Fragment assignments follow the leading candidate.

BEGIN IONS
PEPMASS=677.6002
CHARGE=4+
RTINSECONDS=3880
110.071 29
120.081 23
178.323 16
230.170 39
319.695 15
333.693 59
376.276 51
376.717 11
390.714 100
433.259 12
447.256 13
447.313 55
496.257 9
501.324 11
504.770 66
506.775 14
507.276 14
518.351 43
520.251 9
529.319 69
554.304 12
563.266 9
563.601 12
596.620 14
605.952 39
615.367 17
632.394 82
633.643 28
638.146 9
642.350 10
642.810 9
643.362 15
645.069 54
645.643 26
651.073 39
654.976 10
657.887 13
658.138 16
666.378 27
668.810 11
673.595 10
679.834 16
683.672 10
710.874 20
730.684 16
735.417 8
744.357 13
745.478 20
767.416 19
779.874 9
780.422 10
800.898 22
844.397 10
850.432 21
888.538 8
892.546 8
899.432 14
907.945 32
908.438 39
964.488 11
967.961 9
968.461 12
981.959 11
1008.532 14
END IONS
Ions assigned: 110.071 (imm. H), 120.081 (imm. F), 230.170 (intact tag), 333.693 (b4++), 376.276 (y1), 390.714 (b5++), 447.256 (b6++), 447.313 (y2), 496.257 (b7-NH3++), 501.324 (a3), 504.770 (b7++), 518.351 (y3), 529.319 (b3), 554.304 (b8++), 615.367 (y4-NH3), 632.394 (y4), 642.810 (y9-NH3++), 666.378 (b4), 679.834 (y10++), 744.357 (y11++), 745.478 (y5), 780.422 (b5), 800.898 (y12++), 844.397 (b13++), 850.432 (y13++), 892.546 (y6), 907.945 (y14++), 964.488 (y15++), 981.959 (b15++), 1008.532 (b7)
Best candidate: (+229.16)-LGEHNIDVLEGNEQFINAAK(+229.16) + a calcium ion in place of two protons (+37.947 Da) (site open) (prob. 0.90)
Source protein: Trypsin (P00761); Observed mass: 2706.372 Da

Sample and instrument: The sample was prepared from Mus musculus. Sample details: strain: C57BL/6J; material: quadriceps muscle; extract: TiO2 phosphopeptide enrichment (acetyl-lysine flow-through); sex: male; mixed groups: young, aged, aged + Corylin, pooled reference. Digestion was done with trypsin. These spectra were measured on Orbitrap Fusion Lumos.